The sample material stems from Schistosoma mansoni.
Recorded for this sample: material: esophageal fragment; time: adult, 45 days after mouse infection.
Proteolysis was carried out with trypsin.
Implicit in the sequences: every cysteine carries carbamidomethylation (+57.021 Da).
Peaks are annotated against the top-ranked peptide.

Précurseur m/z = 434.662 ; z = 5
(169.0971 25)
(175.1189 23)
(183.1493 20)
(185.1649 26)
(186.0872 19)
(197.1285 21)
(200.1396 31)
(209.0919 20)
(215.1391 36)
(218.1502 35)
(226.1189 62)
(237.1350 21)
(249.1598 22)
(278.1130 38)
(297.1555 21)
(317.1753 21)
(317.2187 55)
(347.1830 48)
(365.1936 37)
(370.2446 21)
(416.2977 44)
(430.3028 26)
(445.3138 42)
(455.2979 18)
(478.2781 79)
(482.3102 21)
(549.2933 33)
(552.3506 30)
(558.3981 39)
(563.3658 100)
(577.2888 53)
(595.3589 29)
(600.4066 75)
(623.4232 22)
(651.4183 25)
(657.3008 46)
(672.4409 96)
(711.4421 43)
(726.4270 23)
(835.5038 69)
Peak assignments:
b2	186.0872
y2-H2O	200.1396
y2	218.1502
b3-NH3	297.1555
y3	317.2187
internal KAAV	370.2446
y4	445.3138
internal NIKV	455.2979
internal PAIKAA	552.3506
y5	558.3981
b6	595.3589
y6	672.4409
y7	835.5038
Candidates: {"ANKPAIKAAVQELYNIKVAK": "90%"}
Mods: none
Elemental formula: C99H169N27O27
Calculated monoisotopic mass: 2168.2681 Da
Share of listed intensity explained: 33%
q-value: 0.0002
From protein: Putative 60s ribosomal protein L23a (G4V6P4)
Species: Schistosoma mansoni
Neutral mass: 2168.274 Da
Order not shown by the fragments: A1-N2, K3-I6, K7-L13, A19-K20
Apparently also in the isolation window: HVQLPQGILGIK/3 at m/z 434.93, with b2 237.1350, b3 365.1936, y4 430.3028, b4 478.2781, y6 600.4066